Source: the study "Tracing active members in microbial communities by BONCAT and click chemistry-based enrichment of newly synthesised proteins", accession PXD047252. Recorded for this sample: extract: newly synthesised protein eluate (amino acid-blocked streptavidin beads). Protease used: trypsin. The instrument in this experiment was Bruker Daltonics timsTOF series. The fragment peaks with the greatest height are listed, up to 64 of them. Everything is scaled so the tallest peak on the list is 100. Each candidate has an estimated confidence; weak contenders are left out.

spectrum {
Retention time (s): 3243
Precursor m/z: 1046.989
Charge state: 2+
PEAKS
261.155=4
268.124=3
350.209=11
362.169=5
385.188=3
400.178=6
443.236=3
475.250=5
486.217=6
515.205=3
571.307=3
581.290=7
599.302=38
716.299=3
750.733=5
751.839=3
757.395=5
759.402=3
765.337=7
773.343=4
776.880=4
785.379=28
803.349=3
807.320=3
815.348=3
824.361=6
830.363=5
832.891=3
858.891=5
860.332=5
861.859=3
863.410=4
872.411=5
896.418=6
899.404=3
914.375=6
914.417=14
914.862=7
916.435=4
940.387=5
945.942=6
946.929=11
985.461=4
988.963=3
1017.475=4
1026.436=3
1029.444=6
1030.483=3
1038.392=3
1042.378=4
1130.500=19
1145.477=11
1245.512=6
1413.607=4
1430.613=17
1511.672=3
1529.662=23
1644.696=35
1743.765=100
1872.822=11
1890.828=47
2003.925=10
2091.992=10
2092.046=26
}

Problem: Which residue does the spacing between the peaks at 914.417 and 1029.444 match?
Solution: gap=115.027; residue=aspartate (D); residue mass=115.027

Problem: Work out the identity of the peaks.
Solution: y3 = 350.209; internal-DVF = 362.169; internal-DGQV = 400.178; internal-DVFI = 475.250; b5 = 486.217; a6 = 571.307; b6-H2O = 581.290; b6 = 599.302; b7 = 785.379; b8-H2O = 896.418; b8 = 914.417; b9 = 1029.444; b10 = 1130.500; b11 = 1245.512; b13-NH3 = 1413.607; b13 = 1430.613; b14-H2O = 1511.672; b14 = 1529.662; b15 = 1644.696; b16 = 1743.765; b17-H2O = 1872.822; b17 = 1890.828; b18 = 2003.925

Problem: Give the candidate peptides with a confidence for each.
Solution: TTGPEIWEDTDGQVDVFIA
Probability correct: 0.99
Other contenders: n/a

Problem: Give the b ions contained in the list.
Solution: b5, b6, b7, b8, b9, b10, b11, b13, b14, b15, b16, b17 and b18.